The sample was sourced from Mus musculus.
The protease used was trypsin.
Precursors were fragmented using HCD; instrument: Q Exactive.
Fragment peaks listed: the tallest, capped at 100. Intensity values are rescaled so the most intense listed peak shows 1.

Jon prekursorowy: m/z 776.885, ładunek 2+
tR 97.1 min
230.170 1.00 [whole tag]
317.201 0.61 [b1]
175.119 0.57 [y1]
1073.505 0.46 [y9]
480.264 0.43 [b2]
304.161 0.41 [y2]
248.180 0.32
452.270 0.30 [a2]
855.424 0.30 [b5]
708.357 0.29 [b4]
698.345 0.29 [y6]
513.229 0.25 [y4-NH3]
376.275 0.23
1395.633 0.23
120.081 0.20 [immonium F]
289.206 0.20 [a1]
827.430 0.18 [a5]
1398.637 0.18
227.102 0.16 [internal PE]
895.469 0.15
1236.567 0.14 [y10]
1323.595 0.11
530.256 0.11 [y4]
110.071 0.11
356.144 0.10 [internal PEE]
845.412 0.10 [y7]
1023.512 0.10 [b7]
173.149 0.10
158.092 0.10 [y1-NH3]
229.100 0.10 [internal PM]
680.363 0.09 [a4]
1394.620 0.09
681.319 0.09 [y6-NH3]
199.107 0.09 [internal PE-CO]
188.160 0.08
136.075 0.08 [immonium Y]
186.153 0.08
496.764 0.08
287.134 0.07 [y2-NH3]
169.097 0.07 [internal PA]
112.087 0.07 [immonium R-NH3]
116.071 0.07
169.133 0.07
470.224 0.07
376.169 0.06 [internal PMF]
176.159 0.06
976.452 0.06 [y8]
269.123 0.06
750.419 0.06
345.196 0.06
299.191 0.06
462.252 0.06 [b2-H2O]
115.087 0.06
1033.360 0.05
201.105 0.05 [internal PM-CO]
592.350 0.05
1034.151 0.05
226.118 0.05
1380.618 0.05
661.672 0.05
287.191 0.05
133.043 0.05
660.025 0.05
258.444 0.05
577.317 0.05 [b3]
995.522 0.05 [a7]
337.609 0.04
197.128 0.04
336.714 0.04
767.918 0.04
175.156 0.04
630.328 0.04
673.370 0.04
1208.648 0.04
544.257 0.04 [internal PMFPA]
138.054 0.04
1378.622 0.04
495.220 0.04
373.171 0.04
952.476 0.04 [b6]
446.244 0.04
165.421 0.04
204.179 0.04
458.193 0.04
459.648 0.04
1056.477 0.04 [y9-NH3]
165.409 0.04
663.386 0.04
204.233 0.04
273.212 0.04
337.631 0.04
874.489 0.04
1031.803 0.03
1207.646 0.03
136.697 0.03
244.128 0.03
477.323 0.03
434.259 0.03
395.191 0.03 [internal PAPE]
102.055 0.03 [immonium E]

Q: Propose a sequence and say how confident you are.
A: (tmt)-SYPMFPAPEER (0.99)

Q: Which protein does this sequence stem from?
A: Cleavage and polyadenylation specificity factor subunit 2 (Cpsf2, O35218), residues 460 to 470.